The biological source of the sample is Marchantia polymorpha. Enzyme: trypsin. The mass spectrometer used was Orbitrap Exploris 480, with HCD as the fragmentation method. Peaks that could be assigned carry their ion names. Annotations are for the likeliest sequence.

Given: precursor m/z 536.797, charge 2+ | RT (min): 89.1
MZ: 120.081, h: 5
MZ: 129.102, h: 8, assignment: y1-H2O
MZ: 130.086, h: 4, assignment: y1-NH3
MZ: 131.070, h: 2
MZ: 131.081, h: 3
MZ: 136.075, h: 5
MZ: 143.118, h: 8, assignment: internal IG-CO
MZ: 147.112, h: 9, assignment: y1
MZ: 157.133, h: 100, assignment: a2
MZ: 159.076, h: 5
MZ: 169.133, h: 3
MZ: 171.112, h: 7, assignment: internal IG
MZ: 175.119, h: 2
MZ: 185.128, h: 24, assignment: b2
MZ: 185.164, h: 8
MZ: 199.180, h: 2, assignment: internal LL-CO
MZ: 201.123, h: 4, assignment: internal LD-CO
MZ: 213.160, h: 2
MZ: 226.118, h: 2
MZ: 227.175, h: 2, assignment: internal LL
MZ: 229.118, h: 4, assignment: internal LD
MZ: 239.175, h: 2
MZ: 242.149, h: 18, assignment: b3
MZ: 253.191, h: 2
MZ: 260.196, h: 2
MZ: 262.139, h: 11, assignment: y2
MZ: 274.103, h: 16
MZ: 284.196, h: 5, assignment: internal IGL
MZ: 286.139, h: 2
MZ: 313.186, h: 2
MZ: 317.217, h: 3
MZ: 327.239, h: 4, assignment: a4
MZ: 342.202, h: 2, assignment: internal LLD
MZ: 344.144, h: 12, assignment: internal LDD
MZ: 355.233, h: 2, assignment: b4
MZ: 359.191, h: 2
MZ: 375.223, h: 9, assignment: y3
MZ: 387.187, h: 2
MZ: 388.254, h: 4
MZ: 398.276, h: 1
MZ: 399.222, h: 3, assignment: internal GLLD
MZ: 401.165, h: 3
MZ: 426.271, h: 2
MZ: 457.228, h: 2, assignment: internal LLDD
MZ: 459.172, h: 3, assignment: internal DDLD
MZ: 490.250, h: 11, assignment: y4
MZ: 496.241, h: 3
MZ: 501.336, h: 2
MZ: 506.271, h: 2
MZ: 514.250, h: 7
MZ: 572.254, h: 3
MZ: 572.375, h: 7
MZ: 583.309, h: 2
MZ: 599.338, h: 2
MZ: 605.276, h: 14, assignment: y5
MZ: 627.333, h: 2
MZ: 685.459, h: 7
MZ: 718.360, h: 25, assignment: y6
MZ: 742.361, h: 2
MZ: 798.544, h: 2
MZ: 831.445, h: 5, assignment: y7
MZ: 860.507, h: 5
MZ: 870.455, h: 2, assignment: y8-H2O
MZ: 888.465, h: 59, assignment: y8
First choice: AIGLLDDLDK
Assignment confidence: 99%
Molecular formula: C47H81N11O17 | Theoretical neutral mass: 1071.5812 Da | Explained intensity: 74% | Bonds covered: 8 of 9 | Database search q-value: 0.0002 | Protein's organism: Marchantia polymorpha | Precursor neutral mass: 1071.579 Da | Specificity: one end was not made by the enzyme | Order taken from the database: A1-I2